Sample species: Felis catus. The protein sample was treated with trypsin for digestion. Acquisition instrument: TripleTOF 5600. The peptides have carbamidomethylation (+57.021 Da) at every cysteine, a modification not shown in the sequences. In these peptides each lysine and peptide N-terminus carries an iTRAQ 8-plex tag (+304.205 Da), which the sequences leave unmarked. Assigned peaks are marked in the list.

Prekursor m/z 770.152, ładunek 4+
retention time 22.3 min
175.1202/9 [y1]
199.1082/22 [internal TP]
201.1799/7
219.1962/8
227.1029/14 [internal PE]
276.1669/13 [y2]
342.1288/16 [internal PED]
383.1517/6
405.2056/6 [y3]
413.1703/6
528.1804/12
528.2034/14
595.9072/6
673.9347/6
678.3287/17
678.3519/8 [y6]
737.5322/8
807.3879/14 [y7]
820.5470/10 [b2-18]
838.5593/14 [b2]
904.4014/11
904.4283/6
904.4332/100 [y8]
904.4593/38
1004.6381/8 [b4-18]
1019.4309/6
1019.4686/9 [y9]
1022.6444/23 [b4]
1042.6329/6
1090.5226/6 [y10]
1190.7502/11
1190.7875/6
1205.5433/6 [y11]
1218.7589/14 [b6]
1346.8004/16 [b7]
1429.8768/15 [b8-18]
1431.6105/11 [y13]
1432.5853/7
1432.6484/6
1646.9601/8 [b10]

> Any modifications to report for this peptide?
No reportable modification.

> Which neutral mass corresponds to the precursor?
3076.579 Da, where the mass equals 4 times (m/z − 1.00728).

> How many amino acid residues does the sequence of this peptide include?
It contains 23 residues.

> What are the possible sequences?
1. KTPSPVQTAQPEDADPESSVETR, probability 99%

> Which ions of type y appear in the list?
y1, y2, y3, y6, y7, y8, y9, y10, y11 and y13.

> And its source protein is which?
Glycophorin-A (GYPA, A0ABI7VSI0), residues 97 to 119.